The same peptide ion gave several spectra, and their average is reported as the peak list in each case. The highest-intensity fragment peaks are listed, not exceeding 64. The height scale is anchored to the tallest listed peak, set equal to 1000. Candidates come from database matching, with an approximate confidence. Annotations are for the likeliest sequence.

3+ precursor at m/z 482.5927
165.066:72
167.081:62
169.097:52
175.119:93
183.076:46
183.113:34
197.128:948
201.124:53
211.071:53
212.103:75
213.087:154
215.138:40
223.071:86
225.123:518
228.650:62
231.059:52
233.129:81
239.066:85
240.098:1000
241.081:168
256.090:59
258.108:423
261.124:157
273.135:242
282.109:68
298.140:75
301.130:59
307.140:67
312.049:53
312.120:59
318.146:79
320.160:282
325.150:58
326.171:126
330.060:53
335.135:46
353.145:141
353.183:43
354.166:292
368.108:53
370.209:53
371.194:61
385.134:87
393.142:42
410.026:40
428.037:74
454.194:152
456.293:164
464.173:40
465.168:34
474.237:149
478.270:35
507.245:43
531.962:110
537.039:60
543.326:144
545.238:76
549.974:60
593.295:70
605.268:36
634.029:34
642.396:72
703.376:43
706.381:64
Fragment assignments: 175.119 y1, 197.128 b2-H2O, 215.138 b2, 228.650 y4++, 298.140 internal PAE, 326.171 b3-H2O, 456.293 y4, 507.245 b4, 543.326 y5, 642.396 y6
Likeliest peptide: ITEYPAEVSPLAR
Confidence: 99%
Elemental formula: C65H104N16O21
Matched intensity: 22%

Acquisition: Sample from Escherichia coli. The peptide ions were fragmented by HCD.